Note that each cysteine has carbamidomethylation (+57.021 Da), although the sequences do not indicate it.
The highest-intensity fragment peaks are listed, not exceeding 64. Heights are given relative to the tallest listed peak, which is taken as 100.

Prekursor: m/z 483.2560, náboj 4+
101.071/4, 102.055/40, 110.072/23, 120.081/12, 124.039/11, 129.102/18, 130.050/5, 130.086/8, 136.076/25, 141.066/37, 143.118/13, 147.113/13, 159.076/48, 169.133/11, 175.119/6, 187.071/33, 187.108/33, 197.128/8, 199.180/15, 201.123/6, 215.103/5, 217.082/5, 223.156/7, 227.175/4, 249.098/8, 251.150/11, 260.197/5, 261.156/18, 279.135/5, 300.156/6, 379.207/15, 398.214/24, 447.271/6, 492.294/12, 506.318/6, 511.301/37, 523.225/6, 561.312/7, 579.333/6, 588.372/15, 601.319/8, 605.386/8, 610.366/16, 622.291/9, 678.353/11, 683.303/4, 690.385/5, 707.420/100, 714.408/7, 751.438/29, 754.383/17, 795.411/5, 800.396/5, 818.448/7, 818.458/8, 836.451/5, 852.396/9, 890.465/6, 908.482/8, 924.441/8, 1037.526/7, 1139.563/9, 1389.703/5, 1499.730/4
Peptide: GELIQHISSEEPVLHNK
Match probability: 99%
Modifications: none
Elemental formula: C84H136N24O28
Theoretical neutral mass: 1928.9956 Da
Precursor error: -0.4 ppm
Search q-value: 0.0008
Protein match: L-lactate dehydrogenase (Ldhal6b, Q8BVP2)
Protein positions: 56-72
Precursor neutral mass: 1928.995 Da
Annotation:
* 101.071 = immonium Q
* 102.055 = immonium E
* 110.072 = immonium H
* 129.102 = y1-H2O
* 130.086 = y1-NH3
* 147.113 = y1
* 159.076 = a2
* 169.133 = internal PV-CO
* 187.071 = b2
* 197.128 = internal PV
* 199.180 = internal LI-CO
* 201.123 = internal IS
* 217.082 = internal SE
* 223.156 = internal HI-CO
* 227.175 = internal LI
* 251.150 = internal HI
* 261.156 = y2
* 300.156 = b3
* 379.207 = internal IQH
* 398.214 = y3
* 447.271 = internal PVLH
* 492.294 = internal LIQH
* 511.301 = y4
* 561.312 = internal PVLHN
* 610.366 = y5
* 678.353 = b6
* 690.385 = y6-NH3
* 707.420 = y6
* 818.448 = y7-H2O
* 1139.563 = y10
* 1389.703 = y12

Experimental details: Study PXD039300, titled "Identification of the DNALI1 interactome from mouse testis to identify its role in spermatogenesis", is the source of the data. The sample is from Mus musculus. Sample conditions: material: testis; genotype: wild type; treatment: anti-DNALI1 immunoprecipitation; extract: anti-DNALI1 immunoprecipitate; method: Orbitrap Fusion HCD DDA. Proteolysis: trypsin. Fragment m/z values are singly charged equivalents where a charge could be assigned, and as recorded otherwise.